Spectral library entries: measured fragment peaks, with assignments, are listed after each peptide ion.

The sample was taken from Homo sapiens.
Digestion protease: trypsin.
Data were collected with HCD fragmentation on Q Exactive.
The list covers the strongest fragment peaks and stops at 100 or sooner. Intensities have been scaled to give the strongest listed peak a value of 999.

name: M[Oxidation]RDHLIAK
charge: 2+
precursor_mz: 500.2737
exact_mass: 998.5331
mz: [70.066, 71.086, 72.082, 74.061, 80.949, 84.045, 84.081, 85.102, 86.097, 88.040, 96.961, 101.071, 101.108, 102.055, 110.072, 120.004, 129.067, 129.103, 130.087, 147.066, 147.076, 147.102, 147.113, 157.109, 158.964, 175.119, 183.113, 186.124, 187.145, 200.140, 201.124, 204.134, 211.108, 218.150, 228.135, 278.618, 279.142, 285.168, 299.174, 312.178, 321.164, 331.236, 335.161, 341.192, 355.170, 359.704, 361.210, 361.700, 369.225, 370.223, 377.706, 386.214, 386.693, 387.213, 391.704, 395.220, 411.246, 413.731, 414.211, 419.170, 427.223, 427.718, 434.523, 435.200, 443.714, 444.315, 447.349, 454.763, 457.247, 459.270, 459.759, 468.276, 488.230, 491.266, 491.746, 556.230, 581.378, 605.312, 611.359, 629.285, 641.311, 642.827, 669.315, 690.396, 691.365, 701.339, 708.374, 718.402, 739.422, 754.398, 761.439, 772.374, 782.401, 789.431, 822.408, 825.434, 853.433, 886.407, 897.383]
intensity: [116, 31, 64, 23, 98, 30, 318, 20, 999, 17, 23, 89, 32, 25, 122, 21, 16, 452, 212, 21, 19, 25, 481, 31, 114, 76, 85, 22, 24, 152, 20, 26, 31, 661, 144, 127, 22, 18, 24, 21, 103, 105, 426, 29, 27, 27, 17, 28, 127, 20, 144, 78, 30, 34, 199, 68, 22, 30, 331, 77, 115, 23, 34, 18, 92, 32, 19, 128, 122, 23, 30, 673, 25, 86, 33, 218, 49, 77, 79, 94, 21, 20, 268, 63, 19, 69, 76, 142, 19, 84, 19, 89, 194, 85, 19, 25, 107, 28, 19]
ann: [null, null, null, null, null, null, "immonium K-NH3", null, "immonium L/I", "immonium D", null, null, "immonium K", null, "immonium H", null, null, "y(1)-H2O", "y(1)-NH3", null, null, null, "y(1)", null, null, null, null, null, null, "y(2)-H2O", "y(2)-NH3", null, null, "y(2)", null, "b(4)++", null, null, null, null, null, "y(3)", "b(5)++", null, "b(3)-CH4SO", null, null, null, null, null, null, null, null, null, "b(6)++", null, null, null, null, "b(3)", "b(7)++", null, null, null, null, "y(4)", null, null, null, null, null, "parent-CH4SO++", null, "parent-H2O++", null, "b(4)", "y(5)", "b(5)-CH4SO", null, null, null, null, "b(5)", null, null, null, null, "b(6)-CH4SO", null, null, null, null, "b(6)", null, null, null, "b(7)", null, null]
Assignment confidence: 99%